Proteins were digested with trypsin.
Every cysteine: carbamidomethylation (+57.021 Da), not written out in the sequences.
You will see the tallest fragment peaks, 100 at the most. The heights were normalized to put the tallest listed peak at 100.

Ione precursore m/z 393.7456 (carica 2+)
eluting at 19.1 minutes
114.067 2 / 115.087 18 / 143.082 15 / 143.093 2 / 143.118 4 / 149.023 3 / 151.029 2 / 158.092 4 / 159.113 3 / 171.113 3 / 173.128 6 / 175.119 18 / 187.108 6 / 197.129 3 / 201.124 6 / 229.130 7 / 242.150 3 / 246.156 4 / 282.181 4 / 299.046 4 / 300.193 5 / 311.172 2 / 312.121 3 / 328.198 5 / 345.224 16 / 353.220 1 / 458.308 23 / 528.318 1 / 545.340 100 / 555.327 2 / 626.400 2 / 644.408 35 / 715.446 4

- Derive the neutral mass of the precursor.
  It comes to 785.477 Da, via (m/z − 1.00728) × 2.

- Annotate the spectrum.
  115.09 [a2] | 143.08 [b2] | 143.12 [int AV-28] | 158.09 [y1-17] | 159.11 [int VS-28] | 171.11 [int AV] | 173.13 [int SI-28] | 175.12 [y1] | 187.11 [int VS] | 201.12 [int SI] | 229.13 [y2-17] | 242.15 [b3] | 246.16 [y2] | 282.18 [int VSI-18] | 300.19 [int VSI] | 311.17 [b4-18] | 328.20 [y3-17] | 345.22 [y3] | 458.31 [y4] | 528.32 [y5-17] | 545.34 [y5] | 626.40 [y6-18] | 644.41 [y6] | 715.45 [y7]

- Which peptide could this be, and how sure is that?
  AAVSIVAR - 0.99

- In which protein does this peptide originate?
  Carbohydrate binding domain cbm49 protein (ACA1_245650, L8GK98), residues 320 to 327; number of other genes with the same peptide: 1.

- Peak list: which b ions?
  b2 and b3.

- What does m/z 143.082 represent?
  The peak at m/z 143.082 is b2: the first 2 residues (AA), charge 1+.